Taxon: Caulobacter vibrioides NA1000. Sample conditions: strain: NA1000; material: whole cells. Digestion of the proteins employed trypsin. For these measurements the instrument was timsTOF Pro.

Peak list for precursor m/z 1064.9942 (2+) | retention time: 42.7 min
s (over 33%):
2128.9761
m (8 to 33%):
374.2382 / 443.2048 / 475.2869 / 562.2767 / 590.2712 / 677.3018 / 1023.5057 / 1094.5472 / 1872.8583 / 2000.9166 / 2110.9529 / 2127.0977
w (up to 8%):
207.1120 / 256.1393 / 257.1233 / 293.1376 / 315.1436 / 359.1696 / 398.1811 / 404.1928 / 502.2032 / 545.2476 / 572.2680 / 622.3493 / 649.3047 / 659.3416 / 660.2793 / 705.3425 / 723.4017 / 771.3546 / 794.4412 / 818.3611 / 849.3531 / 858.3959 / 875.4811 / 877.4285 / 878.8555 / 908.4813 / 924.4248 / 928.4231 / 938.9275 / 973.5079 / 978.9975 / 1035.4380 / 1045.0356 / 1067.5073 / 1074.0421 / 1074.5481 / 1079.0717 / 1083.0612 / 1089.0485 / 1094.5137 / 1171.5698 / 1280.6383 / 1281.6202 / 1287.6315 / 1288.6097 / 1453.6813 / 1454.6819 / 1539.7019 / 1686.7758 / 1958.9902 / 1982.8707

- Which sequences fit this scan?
  GAQWFSN(deam)GWADNATFTNIK [0.95]

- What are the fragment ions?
  257.1233  b3
315.1436  internal-QW
374.2382  y3
443.2048  b4
475.2869  y4
562.2767  a5
572.2680  b5-H2O
590.2712  b5
622.3493  y5
649.3047  a6
660.2793  b6-NH3
677.3018  b6
723.4017  y6
794.4412  y7
849.3531  b8
908.4813  y8
928.4231  y16-NH3 2+
1023.5057  y9
1035.4380  b9
1094.5472  y10
1280.6383  y11
1539.7019  y14
1686.7758  y15
1872.8583  y16
1982.8707  b18
2000.9166  y17
2128.9761  prec

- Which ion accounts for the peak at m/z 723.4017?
  m/z 723.4017: y6, the last 6 residues (TFTNIK), charge 1+.

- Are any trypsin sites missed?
  The peptide contains none.

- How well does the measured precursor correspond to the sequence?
  Using the theoretical m/z of 1064.9898, one obtains an error of +4.1 ppm.